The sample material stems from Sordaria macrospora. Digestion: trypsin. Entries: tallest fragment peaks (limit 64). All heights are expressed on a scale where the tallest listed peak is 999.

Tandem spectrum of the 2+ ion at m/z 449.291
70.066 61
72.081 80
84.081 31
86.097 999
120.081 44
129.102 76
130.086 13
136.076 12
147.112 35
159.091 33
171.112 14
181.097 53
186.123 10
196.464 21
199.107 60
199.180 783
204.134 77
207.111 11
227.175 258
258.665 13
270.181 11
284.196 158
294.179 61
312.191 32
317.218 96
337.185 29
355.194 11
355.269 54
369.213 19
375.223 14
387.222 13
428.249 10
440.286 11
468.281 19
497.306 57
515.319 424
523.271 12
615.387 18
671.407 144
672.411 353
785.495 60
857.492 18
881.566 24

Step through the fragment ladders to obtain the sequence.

The 2+ precursor ion, m/z 449.291, has neutral mass 896.567 Da.

In the y series, reading runs from the C-terminus and begins at water plus a proton (19.018):
y1 147.112: +128.094 = K
y2 204.134: +57.022 = G
y3 317.218: +113.084 = L/I
y5 515.319: +198.101 = a gap that may be P + T (this step gives no order)
y? 671.407: +156.088 = a gap that may be R, or G + V (this step gives no order)
From the final y ion to the whole peptide (MH+): 226.17 = a mass that would fit L/I + L/I

Reading from the N-terminal end, the b series starts at a proton (1.007):
b2 227.175: +226.168 = a mass that would fit L/I + L/I
b3 284.196: +57.021 = G

Joining the ladders at b 284.196 and y 515.319: 99.07 = V

That gives <gap 226.168>GV<gap 198.101>LGK; these steps do not settle the rest. Leu and Ile weigh the same, so both are written L.

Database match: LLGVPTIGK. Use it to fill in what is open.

Gap 226.168 -> LL (226.168)
Gap 198.101 -> PT (198.100)
Calculated mass 896.570 Da; observed 896.567 Da.

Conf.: 99%
Peak labels: P immonium at 70.066 | V immonium at 72.081 | K-NH3 immonium at 84.081 | L/I immonium at 86.097 | y1-H2O at 129.102 | y1-NH3 at 130.086 | y1 at 147.112 | int(LG) at 171.112 | int(PT-H2O) at 181.097 | y2-H2O at 186.123 | int(PT) at 199.107 | a2 at 199.180 | y2 at 204.134 | b2 at 227.175 | int(LGV) at 270.181 | b3 at 284.196 | int(PTI-H2O) at 294.179 | int(PTI) at 312.191 | y3 at 317.218 | int(PTIG) at 369.213 | p-H2O 2+ at 440.286 | y5-H2O at 497.306 | y5 at 515.319 | y7 at 671.407